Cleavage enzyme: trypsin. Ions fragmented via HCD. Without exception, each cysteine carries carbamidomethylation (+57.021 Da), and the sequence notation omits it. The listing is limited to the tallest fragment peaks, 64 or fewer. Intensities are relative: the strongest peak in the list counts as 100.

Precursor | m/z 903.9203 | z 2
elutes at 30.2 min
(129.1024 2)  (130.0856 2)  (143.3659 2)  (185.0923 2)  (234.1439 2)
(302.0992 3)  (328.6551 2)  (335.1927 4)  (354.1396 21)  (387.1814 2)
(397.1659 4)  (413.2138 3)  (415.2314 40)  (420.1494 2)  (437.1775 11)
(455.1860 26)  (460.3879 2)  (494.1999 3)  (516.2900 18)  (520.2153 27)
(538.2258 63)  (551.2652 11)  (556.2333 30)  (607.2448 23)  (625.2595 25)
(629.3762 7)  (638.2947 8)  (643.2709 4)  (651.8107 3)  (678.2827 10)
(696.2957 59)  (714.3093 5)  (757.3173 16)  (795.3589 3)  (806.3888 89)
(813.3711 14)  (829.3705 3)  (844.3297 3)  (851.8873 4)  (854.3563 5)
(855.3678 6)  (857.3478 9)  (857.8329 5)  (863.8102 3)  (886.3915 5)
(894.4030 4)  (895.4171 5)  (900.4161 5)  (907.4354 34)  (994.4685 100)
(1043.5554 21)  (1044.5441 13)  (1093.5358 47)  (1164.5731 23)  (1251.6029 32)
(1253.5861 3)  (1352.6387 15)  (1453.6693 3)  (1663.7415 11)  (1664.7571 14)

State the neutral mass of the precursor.
In daltons, 1805.826, from (m/z − 1.00728) × 2.

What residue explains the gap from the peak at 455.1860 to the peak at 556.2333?
Measured gap 101.0473 versus residue mass 101.0477: a match to threonine (T).

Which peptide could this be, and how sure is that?
(pyro)-QNQTTSAVSTPASSETSK, probability 0.99

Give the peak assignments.
mz,ion
129.1024,y(1)-H2O
130.0856,y(1)-NH3
234.1439,y(2)
335.1927,y(3)
354.1396,b(3)
437.1775,b(4)-H2O
455.1860,b(4)
538.2258,b(5)-H2O
551.2652,y(5)
556.2333,b(5)
625.2595,b(6)-H2O
638.2947,y(6)
643.2709,b(6)
696.2957,b(7)-H2O
714.3093,b(7)
795.3589,b(8)-H2O
806.3888,y(8)
813.3711,b(8)
895.4171,parent-NH3^2+
907.4354,y(9)
994.4685,y(10)
1093.5358,y(11)
1164.5731,y(12)
1251.6029,y(13)
1352.6387,y(14)

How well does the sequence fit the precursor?
The calculated m/z comes out at 903.9212, for an error of -1.0 ppm.